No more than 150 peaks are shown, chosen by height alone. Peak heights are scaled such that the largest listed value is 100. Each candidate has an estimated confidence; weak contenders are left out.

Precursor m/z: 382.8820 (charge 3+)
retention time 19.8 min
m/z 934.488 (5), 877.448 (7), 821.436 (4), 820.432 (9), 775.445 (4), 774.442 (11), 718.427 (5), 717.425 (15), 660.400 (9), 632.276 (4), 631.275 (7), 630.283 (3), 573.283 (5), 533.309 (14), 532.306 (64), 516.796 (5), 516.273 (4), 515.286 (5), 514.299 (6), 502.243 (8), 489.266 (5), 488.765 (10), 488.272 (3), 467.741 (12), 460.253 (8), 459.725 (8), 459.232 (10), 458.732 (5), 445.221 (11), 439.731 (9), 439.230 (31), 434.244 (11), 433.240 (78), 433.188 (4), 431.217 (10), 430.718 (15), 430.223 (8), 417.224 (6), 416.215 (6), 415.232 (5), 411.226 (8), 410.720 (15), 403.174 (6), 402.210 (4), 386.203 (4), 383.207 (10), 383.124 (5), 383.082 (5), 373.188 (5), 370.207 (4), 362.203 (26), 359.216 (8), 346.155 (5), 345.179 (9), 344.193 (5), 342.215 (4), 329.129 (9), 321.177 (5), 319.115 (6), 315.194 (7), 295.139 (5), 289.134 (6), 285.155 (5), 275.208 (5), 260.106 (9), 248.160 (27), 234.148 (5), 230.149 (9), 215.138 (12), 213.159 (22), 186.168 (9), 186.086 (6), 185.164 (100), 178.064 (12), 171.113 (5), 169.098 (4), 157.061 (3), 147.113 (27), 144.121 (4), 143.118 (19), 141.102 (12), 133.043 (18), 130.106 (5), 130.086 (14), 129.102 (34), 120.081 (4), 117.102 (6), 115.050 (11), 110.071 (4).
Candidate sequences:
#1 LVC[+57.0215]K[+114.0429]VANTK (secure, 99%)
PTMs: carbamidomethylation on C3 and a diglycine remnant of ubiquitin on K4
Chemical formula: C48H87N15O15S
Mass error: +1.3 ppm
Precursor neutral mass: 1145.624 Da
Residues whose order the peaks leave open: L1-V2
Identified fragments: a2 = 185.164 | y4 = 433.240 | y5 = 532.306 | y1-H2O = 129.102 | y2 = 248.160 | y1 = 147.113 | y3 = 362.203 | b2 = 213.159 | internal VA-CO = 143.118 | imm. C(cam) = 133.043 | y1-NH3 = 130.086 | y5 M+1 = 533.309 | y7++ = 467.741 | y6 = 774.442 | y4 M+1 = 434.244 | y7-NH3++ = 459.232 | y2-H2O = 230.149 | internal VC[+57.0215] = 260.106 | y3-NH3 = 345.179 | a2 M+1 = 186.168 | internal VC[+57.0215]K[+114.0429] = 502.243 | internal C[+57.0215]K[+114.0429] = 403.174 | internal AN = 186.086 | y4-NH3 = 416.215 | y5-H2O = 514.299 | internal VA = 171.113 | internal VAN = 285.155 | y1-H2O M+1 = 130.106 | b3 = 373.188 | y3-H2O = 344.193 | y4-H2O = 415.232 | y7-H2O++ = 458.732 | internal C[+57.0215]K[+114.0429]VA = 573.283 | y5-NH3 = 515.286 | internal VANT = 386.203 | internal K[+114.0429]V = 342.215 | internal VA-CO M+1 = 144.121 | y6 M+1 = 775.445

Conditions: The specimen is from Mus musculus. The sample: material: tibialis anterior muscle (pooled); extract: diGly (K-ε-GG) ubiquitin remnant peptide enrichment. Protease used: trypsin. Mass spectrometer: Orbitrap Fusion Lumos. Fragmentation method: HCD.